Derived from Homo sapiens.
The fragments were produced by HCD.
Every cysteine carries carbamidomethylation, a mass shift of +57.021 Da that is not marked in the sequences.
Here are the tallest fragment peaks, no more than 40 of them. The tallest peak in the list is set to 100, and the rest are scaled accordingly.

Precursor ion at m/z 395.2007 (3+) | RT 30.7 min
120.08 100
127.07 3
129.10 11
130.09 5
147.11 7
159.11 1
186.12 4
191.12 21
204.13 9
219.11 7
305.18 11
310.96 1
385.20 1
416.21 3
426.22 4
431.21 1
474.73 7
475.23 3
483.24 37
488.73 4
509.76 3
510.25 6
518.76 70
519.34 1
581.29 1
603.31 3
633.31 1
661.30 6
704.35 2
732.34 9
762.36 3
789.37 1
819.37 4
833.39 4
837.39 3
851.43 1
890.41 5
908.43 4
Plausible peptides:
- FANNRFETGK (near certain)
Modified residues: none | Explained intensity: 83% | Backbone bonds with an ion: 7 of 9 | Source protein: Acidic fibroblast growth factor intracellular-binding protein (FIBP, O43427) | Order taken from the database: N4-R5, F6-E7
Fragment ions: y1 +K 147.11, y2 +G 204.13, y3 +T 305.18, y5 +FE 581.29, y7 +NR 851.43, y7^2 426.22, y8^2 +N 483.24, y9^2 +A 518.76, b2 +FA 219.11, y1-H2O 129.10, y1-NH3 130.09, y2-H2O 186.12, y4-H2O 416.21, y8-NH3^2 474.73, y9-H2O^2 509.76, y9-NH3^2 510.25, a2 191.12, immonium F 120.08